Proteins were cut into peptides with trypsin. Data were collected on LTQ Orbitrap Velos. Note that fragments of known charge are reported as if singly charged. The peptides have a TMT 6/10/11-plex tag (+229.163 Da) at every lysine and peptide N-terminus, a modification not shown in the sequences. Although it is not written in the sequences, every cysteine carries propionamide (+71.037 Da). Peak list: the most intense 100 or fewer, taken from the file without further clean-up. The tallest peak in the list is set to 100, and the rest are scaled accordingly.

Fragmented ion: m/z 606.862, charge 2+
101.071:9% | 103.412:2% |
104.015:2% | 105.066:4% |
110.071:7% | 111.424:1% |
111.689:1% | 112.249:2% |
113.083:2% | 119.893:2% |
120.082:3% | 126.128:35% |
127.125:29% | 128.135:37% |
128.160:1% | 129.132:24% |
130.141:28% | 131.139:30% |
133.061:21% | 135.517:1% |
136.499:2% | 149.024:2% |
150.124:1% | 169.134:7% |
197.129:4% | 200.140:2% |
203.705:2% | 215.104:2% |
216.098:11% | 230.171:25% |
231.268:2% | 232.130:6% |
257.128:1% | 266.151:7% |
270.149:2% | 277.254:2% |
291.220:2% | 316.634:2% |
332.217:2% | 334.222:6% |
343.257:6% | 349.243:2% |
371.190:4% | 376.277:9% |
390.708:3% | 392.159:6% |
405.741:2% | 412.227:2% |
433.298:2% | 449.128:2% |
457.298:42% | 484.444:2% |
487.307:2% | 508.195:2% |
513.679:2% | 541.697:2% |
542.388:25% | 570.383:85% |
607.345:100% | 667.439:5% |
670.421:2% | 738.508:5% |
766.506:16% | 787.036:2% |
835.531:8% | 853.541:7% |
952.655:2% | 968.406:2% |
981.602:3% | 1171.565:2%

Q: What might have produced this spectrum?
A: {"LNIPVSQVN": 0.99}

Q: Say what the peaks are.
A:
b3: 570.383
b2: 457.298
tag reporter: 128.135
tag reporter: 126.128
tag reporter: 131.139
tag reporter: 127.125
tag reporter: 130.141
intact tag: 230.171
a3: 542.388
tag reporter: 129.132
y1: 133.061
b5: 766.506
int(SQ): 216.098
Imm-Q: 101.071
b6-H2O: 835.531
int(PV-CO): 169.134
b6: 853.541
y2: 232.130
b1: 343.257
a5: 738.508
b4: 667.439
int(PV): 197.129
b7: 981.602
y2-NH3: 215.104

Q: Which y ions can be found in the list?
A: y1 and y2.

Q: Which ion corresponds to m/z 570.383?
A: For m/z 570.383, the assignment is b3: the first 3 residues (LNI), charge 1+.